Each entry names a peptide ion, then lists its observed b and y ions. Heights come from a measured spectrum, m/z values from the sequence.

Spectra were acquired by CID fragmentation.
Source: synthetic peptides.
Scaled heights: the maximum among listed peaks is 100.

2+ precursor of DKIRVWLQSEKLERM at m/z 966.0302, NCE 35
306.159 ... 2 "y2"
513.314 ... 2 "b4"
548.286 ... 1 "y4"
567.303 ... 1 "y9++"
676.381 ... 10 "y5"
692.391 ... 1 "b11++"
748.933 ... 1 "b12++"
787.927 ... 3 "y12++"
798.462 ... 6 "b6"
805.424 ... 2 "y6"
813.454 ... 3 "b13++"
844.469 ... 4 "y13++"
891.505 ... 21 "b14++"
892.456 ... 6 "y7"
908.517 ... 100 "y14++"
911.546 ... 3 "b7"
1020.514 ... 2 "y8"
1039.605 ... 3 "b8"
1133.598 ... 3 "y9"
1255.679 ... 8 "b10"
1319.678 ... 6 "y10"
1383.774 ... 2 "b11"
1418.746 ... 6 "y11"
1625.901 ... 4 "b13"

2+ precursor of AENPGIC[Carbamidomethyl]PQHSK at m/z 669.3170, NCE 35
201.087 ... 3 "b2"
234.145 ... 3 "y2"
315.130 ... 8 "b3"
371.204 ... 5 "y3"
435.219 ... 2 "y7++"
463.729 ... 9 "y8++"
469.204 ... 3 "b5"
499.262 ... 2 "y4"
512.256 ... 80 "y9++"
569.277 ... 100 "y10++"
582.288 ... 21 "b6"
596.315 ... 42 "y5"
633.798 ... 12 "y11++"
742.319 ... 12 "b7"
756.346 ... 80 "y6"
869.430 ... 7 "y7"
926.451 ... 18 "y8"
967.430 ... 10 "b9"
1023.504 ... 64 "y9"
1104.489 ... 9 "b10"
1137.547 ... 3 "y10"
1191.521 ... 4 "b11"

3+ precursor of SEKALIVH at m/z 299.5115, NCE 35
156.077 ... 8 "y1"
184.618 ... 18 "y3++"
208.611 ... 3 "b4++"
217.082 ... 7 "b2"
241.160 ... 8 "y4++"
255.145 ... 100 "y2"
265.153 ... 16 "b5++"
276.679 ... 3 "y5++"
321.695 ... 4 "b6++"
340.726 ... 23 "y6++"
345.177 ... 1 "b3"
368.229 ... 44 "y3"
405.248 ... 8 "y7++"
416.214 ... 8 "b4"
481.313 ... 3 "y4"
529.298 ... 8 "b5"

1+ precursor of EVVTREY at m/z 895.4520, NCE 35
328.187 ... 2 "b3"
429.234 ... 3 "b4"
467.225 ... 8 "y3"
568.273 ... 14 "y4"
585.336 ... 50 "b5"
667.341 ... 10 "y5"
714.378 ... 69 "b6"
766.409 ... 100 "y6"

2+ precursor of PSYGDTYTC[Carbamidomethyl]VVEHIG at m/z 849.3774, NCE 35
326.182 ... 6 "y3"
348.155 ... 1 "b3"
405.177 ... 1 "b4"
407.200 ... 2 "y7++"
455.225 ... 6 "y4"
520.204 ... 9 "b5"
539.255 ... 3 "y9++"
554.293 ... 11 "y5"
589.779 ... 1 "y10++"
621.251 ... 9 "b6"
647.293 ... 3 "y11++"
653.362 ... 6 "y6"
755.319 ... 95 "b13++"
757.335 ... 12 "y13++"
784.315 ... 7 "b7"
800.851 ... 8 "y14++"
811.861 ... 100 "b14++"
813.392 ... 39 "y7"
885.362 ... 4 "b8"
914.440 ... 16 "y8"
1045.393 ... 3 "b9"
1077.503 ... 14 "y9"
1144.462 ... 9 "b10"
1178.551 ... 9 "y10"
1243.530 ... 6 "b11"
1293.578 ... 3 "y11"
1350.599 ... 5 "y12"
1372.573 ... 12 "b12"
1513.663 ... 3 "y13"

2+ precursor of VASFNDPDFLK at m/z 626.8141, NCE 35
258.145 ... 6 "b3"
260.197 ... 8 "y2"
405.213 ... 4 "b4"
407.265 ... 10 "y3"
498.245 ... 4 "y8++"
519.256 ... 10 "b5"
541.761 ... 100 "y9++"
577.280 ... 21 "y10++"
619.345 ... 71 "y5"
634.283 ... 10 "b6"
734.372 ... 37 "y6"
846.363 ... 8 "b8"
848.415 ... 73 "y7"
993.431 ... 10 "b9"
995.483 ... 29 "y8"
1082.515 ... 98 "y9"
1106.515 ... 13 "b10"
1153.552 ... 10 "y10"